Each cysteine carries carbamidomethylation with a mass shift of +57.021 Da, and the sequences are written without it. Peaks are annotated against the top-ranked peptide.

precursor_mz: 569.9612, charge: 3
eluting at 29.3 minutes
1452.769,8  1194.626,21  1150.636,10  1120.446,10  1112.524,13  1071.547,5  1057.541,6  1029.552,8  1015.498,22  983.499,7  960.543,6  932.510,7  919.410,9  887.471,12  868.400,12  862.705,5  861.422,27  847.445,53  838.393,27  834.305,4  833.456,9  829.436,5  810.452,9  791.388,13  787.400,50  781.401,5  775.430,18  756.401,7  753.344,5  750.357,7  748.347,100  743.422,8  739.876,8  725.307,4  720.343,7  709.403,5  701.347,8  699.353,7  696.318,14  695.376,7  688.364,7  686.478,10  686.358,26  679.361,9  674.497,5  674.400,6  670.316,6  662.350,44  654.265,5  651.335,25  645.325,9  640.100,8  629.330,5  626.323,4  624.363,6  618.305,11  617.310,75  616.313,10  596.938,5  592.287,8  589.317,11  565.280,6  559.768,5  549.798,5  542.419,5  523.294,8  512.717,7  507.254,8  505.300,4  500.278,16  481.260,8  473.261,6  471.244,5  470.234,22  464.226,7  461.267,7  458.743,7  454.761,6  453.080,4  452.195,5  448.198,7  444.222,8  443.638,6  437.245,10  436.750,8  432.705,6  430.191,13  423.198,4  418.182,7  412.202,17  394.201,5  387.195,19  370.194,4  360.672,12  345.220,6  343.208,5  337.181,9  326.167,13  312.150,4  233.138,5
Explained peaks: 651.335 y5, 326.167 y5^2+, 847.445 y7, 960.543 y8, 470.234 b4, 617.310 b5, 748.347 b6, 861.422 b7, 1057.541 b9, 1194.626 b10, 662.350 b11-H2O^2+, 1029.552 a9, 448.198 int(HFY), 481.260 int(PVHF), 701.347 int(PVHFYG)
Leading candidate: SRPEFMLPVHFYGK - 0.90
Modified residues: none | Chemical formula: C81H118N20O19S | Backbone bonds with an ion: 6 of 13 | Source protein: Glycogen phosphorylase, liver form (PYGL, P06737) | Location: 193-206

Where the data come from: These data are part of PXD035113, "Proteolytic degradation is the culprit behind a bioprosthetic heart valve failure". Sample origin: Homo sapiens. Peptides were produced with trypsin as the protease. Tandem mass spectra were obtained on maXis.